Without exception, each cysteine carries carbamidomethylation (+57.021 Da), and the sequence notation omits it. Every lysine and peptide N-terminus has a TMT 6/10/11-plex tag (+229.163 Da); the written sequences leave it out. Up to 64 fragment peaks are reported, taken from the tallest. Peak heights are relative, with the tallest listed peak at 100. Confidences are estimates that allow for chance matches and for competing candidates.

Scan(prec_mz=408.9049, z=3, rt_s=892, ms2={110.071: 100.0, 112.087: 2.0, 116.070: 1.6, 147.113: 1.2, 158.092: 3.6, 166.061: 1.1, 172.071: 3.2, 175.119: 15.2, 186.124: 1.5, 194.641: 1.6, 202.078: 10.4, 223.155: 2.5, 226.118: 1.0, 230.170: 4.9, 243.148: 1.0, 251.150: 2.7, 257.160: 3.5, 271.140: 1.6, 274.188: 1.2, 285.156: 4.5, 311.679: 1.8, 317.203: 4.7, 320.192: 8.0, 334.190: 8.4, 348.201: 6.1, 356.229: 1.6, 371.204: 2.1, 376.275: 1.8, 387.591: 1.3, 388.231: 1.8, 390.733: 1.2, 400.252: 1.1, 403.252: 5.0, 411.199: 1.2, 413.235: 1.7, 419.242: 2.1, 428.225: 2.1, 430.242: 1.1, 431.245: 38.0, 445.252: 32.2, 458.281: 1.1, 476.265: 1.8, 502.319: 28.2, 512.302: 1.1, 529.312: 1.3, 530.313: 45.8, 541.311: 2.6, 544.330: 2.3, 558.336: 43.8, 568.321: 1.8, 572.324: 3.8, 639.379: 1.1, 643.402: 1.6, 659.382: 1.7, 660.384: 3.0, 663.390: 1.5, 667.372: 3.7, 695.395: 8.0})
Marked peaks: 175.119 [y1]; 274.188 [y2]; 388.231 [y3]; 445.252 [y4]; 558.336 [y5]; 695.395 [y6]; 348.201 [y6++]; 317.203 [b1]; 431.245 [b2]; 530.313 [b3]; 667.372 [b4]; 334.190 [b4++]; 390.733 [b5++]; 419.242 [b6++]; 476.265 [b7++]; 158.092 [y1-NH3]; 257.160 [y2-NH3]; 371.204 [y3-NH3]; 428.225 [y4-NH3]; 541.311 [y5-NH3]; 413.235 [b2-H2O]; 512.302 [b3-H2O]; 403.252 [a2]; 502.319 [a3]; 639.379 [a4]; 172.071 [GN internal]; 223.155 [HL-CO internal]; 251.150 [HL internal]; 271.140 [GNV internal]; 285.156 [LGN internal]; 110.071 [imm(H)]; 112.087 [imm(R-NH3)]; 230.170 [tag ion]
Peptide call: SNVHLGNVR (0.99)
Mods: only the fixed ones
Calculated monoisotopic mass: 1223.6938 Da
Share of listed intensity explained: 87%
Backbone bonds with an ion: 8 of 8
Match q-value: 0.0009
Specificity: one end was not made by the enzyme
Order not fixed by the main ion series: none

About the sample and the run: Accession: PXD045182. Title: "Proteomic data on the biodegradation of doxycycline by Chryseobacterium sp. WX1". Taxon: Chryseobacterium sp. P567. Sample conditions: strain: WX1; material: cells; time: 24 h; medium: doxycycline degradation medium. Cleavage enzyme: trypsin. Mass spectrometer: Orbitrap Exploris 480. Fragmentation method: HCD.